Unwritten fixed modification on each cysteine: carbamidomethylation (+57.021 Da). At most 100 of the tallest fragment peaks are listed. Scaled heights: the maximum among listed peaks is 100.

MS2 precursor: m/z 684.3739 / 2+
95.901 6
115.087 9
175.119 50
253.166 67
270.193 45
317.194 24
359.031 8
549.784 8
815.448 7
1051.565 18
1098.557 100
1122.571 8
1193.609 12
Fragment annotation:
175.119: y1
253.166: b2-NH3
270.193: b2
317.194: y3
549.784: y11++
815.448: y8
1051.565: b10
1098.557: y11
1122.571: b11
1193.609: b12
Putative IDs:
1. LRPGEQVAAEAAR, probability 0.90
Molecular formula: C57H98N20O19
Monoisotopic mass: 1366.7317 Da
Cleavages seen: 5 of 12
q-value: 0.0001
Order taken from the database: L1-R2, P3-E5, Q6-E10

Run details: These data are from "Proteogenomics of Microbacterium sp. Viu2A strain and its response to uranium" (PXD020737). The sample material stems from Microbacterium sp. Sample details: strain: Viu2A. Proteins were proteolysed with trypsin. Recorded on Q Exactive HF.